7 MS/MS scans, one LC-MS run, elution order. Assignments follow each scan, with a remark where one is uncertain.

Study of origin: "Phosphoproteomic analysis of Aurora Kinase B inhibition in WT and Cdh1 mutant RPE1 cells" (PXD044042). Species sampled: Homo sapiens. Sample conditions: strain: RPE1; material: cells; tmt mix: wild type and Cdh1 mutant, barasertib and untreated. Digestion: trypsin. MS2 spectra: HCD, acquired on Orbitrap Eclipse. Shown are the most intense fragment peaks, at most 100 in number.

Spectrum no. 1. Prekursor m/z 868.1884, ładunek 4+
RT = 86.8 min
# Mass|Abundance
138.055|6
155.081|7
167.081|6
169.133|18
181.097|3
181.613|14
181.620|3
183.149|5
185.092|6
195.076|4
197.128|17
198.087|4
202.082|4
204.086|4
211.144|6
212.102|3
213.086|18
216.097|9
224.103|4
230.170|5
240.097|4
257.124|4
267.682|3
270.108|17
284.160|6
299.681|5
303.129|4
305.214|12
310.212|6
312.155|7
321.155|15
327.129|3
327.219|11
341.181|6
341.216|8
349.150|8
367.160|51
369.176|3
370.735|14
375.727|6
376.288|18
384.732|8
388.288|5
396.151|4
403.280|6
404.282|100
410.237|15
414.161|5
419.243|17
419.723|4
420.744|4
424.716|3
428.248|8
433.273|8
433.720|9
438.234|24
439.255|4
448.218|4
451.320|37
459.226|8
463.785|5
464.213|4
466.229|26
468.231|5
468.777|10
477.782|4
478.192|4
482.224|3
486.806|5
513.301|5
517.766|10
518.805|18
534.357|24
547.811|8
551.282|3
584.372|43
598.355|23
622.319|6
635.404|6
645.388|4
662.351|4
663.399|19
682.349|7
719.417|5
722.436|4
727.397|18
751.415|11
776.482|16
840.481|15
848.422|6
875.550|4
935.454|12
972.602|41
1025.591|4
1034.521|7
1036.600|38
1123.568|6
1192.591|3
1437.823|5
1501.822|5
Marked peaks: {"451.320": "y1", "598.355": "y2", "299.681": "y2^2", "727.397": "y3", "840.481": "y4", "420.744": "y4^2", "1036.600": "y6", "518.805": "y6^2", "1501.822": "y11", "751.415": "y11^2", "404.282": "b1", "682.349": "b3", "1123.568": "b8", "534.357": "y2-CH4SO", "267.682": "y2-CH4SO^2", "663.399": "y3-CH4SO", "776.482": "y4-CH4SO", "875.550": "y5-CH4SO", "972.602": "y6-CH4SO", "486.806": "y6-CH4SO^2", "1437.823": "y11-CH4SO", "719.417": "y11-CH4SO^2", "584.372": "b3-H3PO4", "848.422": "b5-H2O", "935.454": "b6-H2O", "1034.521": "b7-H2O", "1025.591": "b8-H3PO4", "1192.591": "b9-H2O", "376.288": "a1", "270.108": "internal GPD", "303.129": "internal TNS", "310.212": "internal PVL", "312.155": "internal PDV", "367.160": "internal PGPD", "369.176": "internal GPDV", "439.255": "internal PVLE", "466.229": "internal PGPDV", "305.214": "cleaved tag"}
Sequence: [TMTpro]-VPT[Phospho]PSSVASAETNSQQPGPDVPVLEM[Oxidation]K[TMTpro]
Probability: 0.90
Elemental formula: C134[13C]14H244N33[15N]4O53PS; Cleavages seen: 9 of 26; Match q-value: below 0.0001; Measured neutral mass: 3468.724 Da; Stretches of unproven order: P2-T3, P4-A8, S9-Q16, P17-V21, P22-V23

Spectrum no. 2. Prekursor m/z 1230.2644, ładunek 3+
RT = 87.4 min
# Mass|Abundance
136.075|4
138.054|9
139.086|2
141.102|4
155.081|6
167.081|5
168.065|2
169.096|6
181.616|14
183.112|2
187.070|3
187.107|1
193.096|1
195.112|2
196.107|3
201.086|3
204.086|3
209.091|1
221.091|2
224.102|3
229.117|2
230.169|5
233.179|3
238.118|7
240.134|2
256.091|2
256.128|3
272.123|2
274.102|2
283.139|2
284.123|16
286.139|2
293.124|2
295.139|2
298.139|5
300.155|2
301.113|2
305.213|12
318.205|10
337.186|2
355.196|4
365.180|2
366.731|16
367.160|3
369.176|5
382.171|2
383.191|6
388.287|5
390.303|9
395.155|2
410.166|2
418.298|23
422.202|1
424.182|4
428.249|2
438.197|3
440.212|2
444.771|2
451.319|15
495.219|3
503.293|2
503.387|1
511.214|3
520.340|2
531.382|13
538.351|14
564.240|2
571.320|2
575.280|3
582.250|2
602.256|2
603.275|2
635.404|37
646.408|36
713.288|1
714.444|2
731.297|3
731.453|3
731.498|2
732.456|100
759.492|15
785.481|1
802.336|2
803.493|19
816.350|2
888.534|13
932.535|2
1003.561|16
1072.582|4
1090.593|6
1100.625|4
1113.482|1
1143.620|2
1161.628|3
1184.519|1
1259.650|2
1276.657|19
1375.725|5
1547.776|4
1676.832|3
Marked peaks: {"451.319": "y1", "538.351": "y2", "635.404": "y3", "318.205": "y3^2", "732.456": "y4", "366.731": "y4^2", "803.493": "y5", "932.535": "y6", "1100.625": "y8", "418.298": "b1", "531.382": "b2", "646.408": "b3", "759.492": "b4", "888.534": "b5", "1003.561": "b6", "1090.593": "b7", "1161.628": "b8", "1276.657": "b9", "1375.725": "b10", "1547.776": "b12", "520.340": "y2-H2O", "714.444": "y4-H2O", "785.481": "y5-H2O", "1072.582": "b7-H2O", "1143.620": "b8-H2O", "390.303": "a1", "503.387": "a2", "731.498": "a4", "141.102": "internal PA-CO", "155.081": "internal PG", "169.096": "internal PA", "187.070": "internal AD", "193.096": "internal GY-CO", "195.112": "internal PP", "201.086": "internal AE", "221.091": "internal GY", "229.117": "internal ID", "256.091": "internal DSA-H2O", "272.123": "internal DVG", "274.102": "internal DSA", "283.139": "internal QPG", "284.123": "internal PGE", "286.139": "internal ADV", "298.139": "internal PAE", "301.113": "internal GDQ", "369.176": "internal PAEA", "383.191": "internal PGEV", "440.212": "internal PGEVG", "603.275": "internal PGEVGY", "136.075": "imm Y", "305.213": "cleaved tag"}
Sequence: [TMTpro]-LIDLEDSADVGDQPGEVGYSGS[Phospho]PAEAPPSK[TMTpro]
Probability: 0.70
Next best: [TMTpro]-LIDLEDSADVGDQPGEVGYS[Phospho]GSPAEAPPSK[TMTpro] (confidence 0.25)
The site of the modification is ambiguous.
Measured neutral mass: 3687.771 Da

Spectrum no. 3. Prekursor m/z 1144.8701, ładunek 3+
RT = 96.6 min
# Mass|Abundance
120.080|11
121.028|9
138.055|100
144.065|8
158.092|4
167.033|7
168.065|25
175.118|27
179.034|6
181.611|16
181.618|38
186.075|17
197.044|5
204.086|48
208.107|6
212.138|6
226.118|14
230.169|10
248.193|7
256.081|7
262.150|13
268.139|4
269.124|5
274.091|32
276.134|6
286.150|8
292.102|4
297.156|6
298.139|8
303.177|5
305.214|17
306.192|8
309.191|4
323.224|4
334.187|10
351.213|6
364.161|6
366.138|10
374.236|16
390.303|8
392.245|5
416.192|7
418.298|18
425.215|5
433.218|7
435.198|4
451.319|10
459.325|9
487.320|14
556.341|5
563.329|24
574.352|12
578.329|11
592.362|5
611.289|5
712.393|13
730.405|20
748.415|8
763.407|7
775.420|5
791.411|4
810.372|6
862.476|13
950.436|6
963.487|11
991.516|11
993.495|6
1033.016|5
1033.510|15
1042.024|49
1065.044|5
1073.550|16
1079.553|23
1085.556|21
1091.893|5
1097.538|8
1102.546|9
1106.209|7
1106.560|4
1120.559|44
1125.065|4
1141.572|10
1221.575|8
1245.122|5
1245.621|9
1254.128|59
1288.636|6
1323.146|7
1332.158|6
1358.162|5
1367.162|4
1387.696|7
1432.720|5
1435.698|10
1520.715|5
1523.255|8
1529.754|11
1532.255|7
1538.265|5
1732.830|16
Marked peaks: {"175.118": "y1", "303.177": "y2", "563.329": "y4", "763.407": "y6", "862.476": "y7", "991.516": "y8", "1120.559": "y9", "1435.698": "y12", "1732.830": "y15", "993.495": "y17^2", "1042.024": "y18^2", "1141.572": "y20^2", "1254.128": "y22^2", "392.245": "b1", "592.362": "b3", "158.092": "y1-NH3", "286.150": "y2-NH3", "433.218": "y3-NH3", "1102.546": "y9-H2O", "1033.016": "y18-H2O^2", "1033.510": "y18-NH3^2", "1097.538": "y19-NH3^2", "1245.122": "y22-H2O^2", "1245.621": "y22-NH3^2", "1288.636": "y23-H3PO4^2", "487.320": "b2-H2O", "574.352": "b3-H2O", "297.156": "internal PQA", "298.139": "internal PAE", "351.213": "internal PPR", "425.215": "internal PQAQ", "120.080": "imm F", "305.214": "cleaved tag"}
Sequence: [TMTpro]-SLSS[Phospho]S[Phospho]PQAQPPRPAELSDEEVAELFQR
Probability: 0.75
Next best: [TMTpro]-SLS[Phospho]SS[Phospho]PQAQPPRPAELSDEEVAELFQR (confidence 0.20)
The site of the modification is ambiguous.
Measured neutral mass: 3431.588 Da

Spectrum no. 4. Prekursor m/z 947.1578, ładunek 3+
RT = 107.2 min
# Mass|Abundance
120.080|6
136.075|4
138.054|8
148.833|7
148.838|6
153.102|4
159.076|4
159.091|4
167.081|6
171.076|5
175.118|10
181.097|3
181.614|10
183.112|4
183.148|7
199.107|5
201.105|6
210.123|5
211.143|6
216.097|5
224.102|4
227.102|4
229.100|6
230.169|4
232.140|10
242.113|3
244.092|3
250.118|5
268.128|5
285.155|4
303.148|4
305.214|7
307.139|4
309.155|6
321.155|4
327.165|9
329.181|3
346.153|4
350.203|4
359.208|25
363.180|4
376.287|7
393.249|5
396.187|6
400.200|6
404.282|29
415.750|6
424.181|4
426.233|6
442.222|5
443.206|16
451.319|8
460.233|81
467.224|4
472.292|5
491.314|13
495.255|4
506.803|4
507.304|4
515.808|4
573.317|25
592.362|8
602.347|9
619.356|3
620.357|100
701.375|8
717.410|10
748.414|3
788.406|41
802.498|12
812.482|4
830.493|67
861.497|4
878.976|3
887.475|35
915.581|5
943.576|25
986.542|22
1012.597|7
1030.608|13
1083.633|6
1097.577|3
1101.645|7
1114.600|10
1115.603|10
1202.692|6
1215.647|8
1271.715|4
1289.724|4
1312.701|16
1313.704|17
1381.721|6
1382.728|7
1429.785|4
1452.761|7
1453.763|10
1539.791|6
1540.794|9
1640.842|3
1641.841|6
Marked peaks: {"175.118": "y1", "232.140": "y2", "363.180": "y3", "460.233": "y4", "573.317": "y5", "701.375": "y6", "788.406": "y7", "887.475": "y8", "986.542": "y9", "1114.600": "y10", "1215.647": "y11", "1312.701": "y12", "404.282": "b1", "491.314": "b2", "620.357": "b3", "717.410": "b4", "830.493": "b5", "943.576": "b6", "1030.608": "b7", "1101.645": "b8", "1202.692": "b9", "1289.724": "b10", "346.153": "y3-NH3", "442.222": "y4-H2O", "443.206": "y4-NH3", "1097.577": "y10-NH3", "1381.721": "y13-H3PO4", "1452.761": "y14-H3PO4", "1539.791": "y15-H3PO4", "1640.842": "y16-H3PO4", "602.347": "b3-H2O", "812.482": "b5-H2O", "1012.597": "b7-H2O", "1083.633": "b8-H2O", "1271.715": "b10-H2O", "1429.785": "b12-H3PO4", "376.287": "a1", "592.362": "a3", "802.498": "a5", "915.581": "a6", "159.076": "internal SA", "181.097": "internal PT-H2O", "183.148": "internal PL-CO", "199.107": "internal PT", "201.105": "internal PM-CO", "211.143": "internal PL", "216.097": "internal SQ", "227.102": "internal EP", "229.100": "internal PM", "309.155": "internal PTQ-H2O", "327.165": "internal PTQ", "329.181": "internal TQV", "426.233": "internal PTQV", "305.214": "cleaved tag", "1115.603": "y10 isotope", "1313.704": "y12 isotope", "1382.728": "y13-H3PO4 isotope", "1453.763": "y14-H3PO4 isotope", "1540.794": "y15-H3PO4 isotope", "1641.841": "y16-H3PO4 isotope"}
Sequence: [TMTpro]-VSEPLLSATSAS[Phospho]PTQVVSQLPMGR
Probability: 0.99
Elemental formula: C113[13C]7H205N30[15N]2O42PS; Cleavages seen: 22 of 23; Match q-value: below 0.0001; Measured neutral mass: 2838.452 Da; Stretches of unproven order: A11-S12

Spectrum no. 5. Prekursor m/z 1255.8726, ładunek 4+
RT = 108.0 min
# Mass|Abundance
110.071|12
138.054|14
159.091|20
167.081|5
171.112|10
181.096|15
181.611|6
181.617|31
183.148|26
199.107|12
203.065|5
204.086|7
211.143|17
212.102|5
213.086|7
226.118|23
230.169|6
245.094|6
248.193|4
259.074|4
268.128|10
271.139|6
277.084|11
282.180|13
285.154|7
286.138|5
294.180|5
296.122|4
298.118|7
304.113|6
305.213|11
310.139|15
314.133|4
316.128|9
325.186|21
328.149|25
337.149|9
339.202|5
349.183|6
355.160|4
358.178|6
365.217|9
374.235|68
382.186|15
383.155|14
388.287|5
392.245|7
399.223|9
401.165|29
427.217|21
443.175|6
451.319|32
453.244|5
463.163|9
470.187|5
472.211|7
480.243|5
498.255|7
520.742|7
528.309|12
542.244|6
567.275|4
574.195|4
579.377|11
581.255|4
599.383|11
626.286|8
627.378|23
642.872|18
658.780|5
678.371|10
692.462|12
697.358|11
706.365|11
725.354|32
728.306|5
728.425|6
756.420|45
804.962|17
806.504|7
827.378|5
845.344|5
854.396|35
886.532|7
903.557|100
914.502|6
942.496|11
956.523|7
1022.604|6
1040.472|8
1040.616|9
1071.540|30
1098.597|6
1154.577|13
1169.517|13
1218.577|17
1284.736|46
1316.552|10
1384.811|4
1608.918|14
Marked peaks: {"451.319": "y1", "579.377": "y2", "692.462": "y3", "806.504": "y4", "903.557": "y5", "1040.616": "y6", "1284.736": "y8", "642.872": "y8^2", "1608.918": "y11", "804.962": "y11^2", "472.211": "b1", "626.286": "b3", "725.354": "b4", "854.396": "b5", "1040.472": "b6", "1169.517": "b7", "1316.552": "b8", "886.532": "y5-NH3", "528.309": "b3-H3PO4", "627.378": "b4-H3PO4", "756.420": "b5-H3PO4", "942.496": "b6-H3PO4", "1071.540": "b7-H3PO4", "1218.577": "b8-H3PO4", "697.358": "a4", "171.112": "internal GI", "181.096": "internal PT-H2O", "183.148": "internal PL-CO", "199.107": "internal PT", "203.065": "internal DS", "211.143": "internal PL", "212.102": "internal PN", "213.086": "internal DP", "226.118": "internal QP", "245.094": "internal M[Oxidation]P", "259.074": "internal EM[Oxidation]-H2O", "268.128": "internal GVE-H2O", "271.139": "internal VNG", "277.084": "internal EM[Oxidation]", "282.180": "internal PLA", "285.154": "internal NGI", "286.138": "internal GVE", "296.122": "internal DPT-H2O", "298.118": "internal EW-H2O", "304.113": "internal TDS", "310.139": "internal PTE-H2O", "314.133": "internal DPT", "316.128": "internal EW", "325.186": "internal PQV", "328.149": "internal PTE", "358.178": "internal M[Oxidation]PL", "382.186": "internal PFH", "401.165": "internal TDSP", "427.217": "internal PTEV", "443.175": "internal DPTE", "453.244": "internal QPQV", "463.163": "internal WEM[Oxidation]", "498.255": "internal PLATD", "706.365": "internal PQVPFH", "110.071": "imm H", "159.091": "imm W", "305.213": "cleaved tag"}
Sequence: [TMTpro]-S[Phospho]PGVEWEM[Oxidation]PLATDSPTSDPTEVVNGISSQPQVPFHPNLQK[TMTpro]
Probability: 0.90
Elemental formula: C206[13C]14H342N51[15N]4O74PS; Cleavages seen: 15 of 39; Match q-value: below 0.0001; Measured neutral mass: 5019.461 Da; Stretches of unproven order: P2-G3, P9-Q29, P30-V32, P33-F34

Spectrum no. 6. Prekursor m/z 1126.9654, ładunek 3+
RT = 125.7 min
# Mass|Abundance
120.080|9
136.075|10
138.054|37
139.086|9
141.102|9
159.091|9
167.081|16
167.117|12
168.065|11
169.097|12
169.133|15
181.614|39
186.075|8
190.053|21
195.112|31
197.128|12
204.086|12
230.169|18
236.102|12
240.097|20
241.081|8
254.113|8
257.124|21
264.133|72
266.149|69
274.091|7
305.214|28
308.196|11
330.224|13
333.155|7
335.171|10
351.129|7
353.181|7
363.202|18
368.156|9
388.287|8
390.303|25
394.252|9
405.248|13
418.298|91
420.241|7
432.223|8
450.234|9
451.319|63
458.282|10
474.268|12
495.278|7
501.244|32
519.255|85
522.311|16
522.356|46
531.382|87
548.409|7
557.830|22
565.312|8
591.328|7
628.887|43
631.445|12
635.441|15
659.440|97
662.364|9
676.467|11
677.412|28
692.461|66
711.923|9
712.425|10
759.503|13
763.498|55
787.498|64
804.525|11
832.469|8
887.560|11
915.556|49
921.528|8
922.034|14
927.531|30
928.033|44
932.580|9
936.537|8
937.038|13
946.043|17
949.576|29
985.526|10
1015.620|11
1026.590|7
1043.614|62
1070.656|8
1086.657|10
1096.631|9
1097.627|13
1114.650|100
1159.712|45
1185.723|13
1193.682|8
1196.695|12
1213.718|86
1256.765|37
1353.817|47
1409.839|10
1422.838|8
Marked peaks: {"451.319": "y1", "522.356": "y2", "635.441": "y3", "692.461": "y4", "763.498": "y5", "949.576": "y6", "1159.712": "y8", "1256.765": "y9", "628.887": "y9^2", "1353.817": "y10", "677.412": "y10^2", "985.526": "y16^2", "418.298": "b1", "531.382": "b2", "659.440": "b3", "787.498": "b4", "915.556": "b5", "1043.614": "b6", "1114.650": "b7", "1213.718": "b8", "1409.839": "b10", "1422.838": "y11-H3PO4", "711.923": "y11-H3PO4^2", "936.537": "y16-H3PO4^2", "1026.590": "b6-NH3", "1096.631": "b7-H2O", "1097.627": "b7-NH3", "1196.695": "b8-NH3", "390.303": "a1", "631.445": "a3", "759.503": "a4", "887.560": "a5", "1015.620": "a6", "1086.657": "a7", "1185.723": "a8", "141.102": "internal PA-CO", "167.117": "internal PP-CO", "169.097": "internal PA", "169.133": "internal VP-CO", "195.112": "internal PP", "197.128": "internal VP", "257.124": "internal QQ", "266.149": "internal PPA", "308.196": "internal PPL", "353.181": "internal PAPS", "363.202": "internal PPAP", "405.248": "internal PPPL", "450.234": "internal PPAPS", "565.312": "internal PPLWA", "591.328": "internal PPPLW", "662.364": "internal PPPLWA", "159.091": "imm W", "305.214": "cleaved tag", "712.425": "y11-H3PO4^2 isotope", "937.038": "y16-H3PO4^2 isotope"}
Sequence: [TMTpro]-LLQQQQAVPVPPAPSS[Phospho]PPPLWAGLAK[TMTpro]
Probability: 0.95
Elemental formula: C142[13C]14H251N34[15N]4O42P; Cleavages seen: 18 of 25; Measured neutral mass: 3377.874 Da; Stretches of unproven order: P9-V10, P11-S16, P19-L20

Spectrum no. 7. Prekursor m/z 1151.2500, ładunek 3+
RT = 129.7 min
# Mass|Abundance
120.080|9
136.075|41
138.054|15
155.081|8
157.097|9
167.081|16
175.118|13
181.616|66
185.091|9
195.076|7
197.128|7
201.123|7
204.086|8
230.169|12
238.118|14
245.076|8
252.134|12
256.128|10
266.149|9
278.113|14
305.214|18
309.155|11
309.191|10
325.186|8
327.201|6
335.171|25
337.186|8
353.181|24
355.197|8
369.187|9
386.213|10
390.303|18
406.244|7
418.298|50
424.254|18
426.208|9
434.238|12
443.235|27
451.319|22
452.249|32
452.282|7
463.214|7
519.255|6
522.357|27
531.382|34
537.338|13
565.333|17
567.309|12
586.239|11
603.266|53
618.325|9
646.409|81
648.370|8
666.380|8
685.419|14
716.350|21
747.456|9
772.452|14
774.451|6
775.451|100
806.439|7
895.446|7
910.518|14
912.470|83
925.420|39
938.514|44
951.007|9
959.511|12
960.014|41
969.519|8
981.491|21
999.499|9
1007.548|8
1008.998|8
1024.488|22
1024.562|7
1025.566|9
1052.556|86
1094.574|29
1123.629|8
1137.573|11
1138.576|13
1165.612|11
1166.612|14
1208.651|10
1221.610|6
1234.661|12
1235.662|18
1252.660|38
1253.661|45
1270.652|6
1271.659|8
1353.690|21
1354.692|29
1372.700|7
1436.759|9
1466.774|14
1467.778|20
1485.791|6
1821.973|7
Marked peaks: {"175.118": "y1", "386.213": "y3", "443.235": "y4", "603.266": "y5", "716.350": "y6", "912.470": "y8", "418.298": "b1", "531.382": "b2", "646.409": "b3", "775.451": "b4", "938.514": "b5", "1052.556": "b6", "1436.759": "b10", "369.187": "y3-NH3", "426.208": "y4-NH3", "586.239": "y5-NH3", "895.446": "y8-NH3", "981.491": "y9-H3PO4", "1094.574": "y10-H3PO4", "1165.612": "y11-H3PO4", "1353.690": "y13-H3PO4", "1466.774": "y14-H3PO4", "959.511": "y19-H3PO4^2", "999.499": "y19-H2O^2", "1354.692": "y26-H3PO4^2", "1234.661": "b8-H2O", "390.303": "a1", "747.456": "a4", "910.518": "a5", "1024.562": "a6", "155.081": "internal PG", "157.097": "internal PS-CO", "167.081": "internal PS-H2O", "185.091": "internal PS", "197.128": "internal PV", "201.123": "internal VT", "238.118": "internal PGT-H2O", "245.076": "internal DE", "252.134": "internal PPG", "256.128": "internal PGT", "278.113": "internal YN", "353.181": "internal PPGT", "355.197": "internal PGTV", "452.249": "internal PPGTV", "565.333": "internal PPGTVL", "136.075": "imm Y", "305.214": "cleaved tag", "1166.612": "y11-H3PO4 isotope", "1235.662": "b8-H2O isotope", "1467.778": "y14-H3PO4 isotope"}
Sequence: [TMTpro]-LLDEYNVTPSPPGTVLTSALS[Phospho]PVIC[Carbamidomethyl]GPNR
Probability: 0.90
Next best: [TMTpro]-LLDEYNVTPSPPGTVLT[Phospho]SALSPVIC[Carbamidomethyl]GPNR (confidence 0.05)
The site of the modification is ambiguous.
Elemental formula: C143[13C]7H245N36[15N]2O50PS; Cleavages seen: 13 of 28; Measured neutral mass: 3450.728 Da; Stretches of unproven order: V7-S10, P11-S21, P22-V23, P27-N28
Apparently also in the isolation window: [TMTpro]-FDENDVITC[Carbamidomethyl]FANFESDEVELSYAK[TMTpro], 3+, precursor 1150.89. Ions: y1 451.319, y2 522.357, b2 567.309, y3 685.419, y4 772.452, b5 925.420, b6 1024.488, b7 1137.573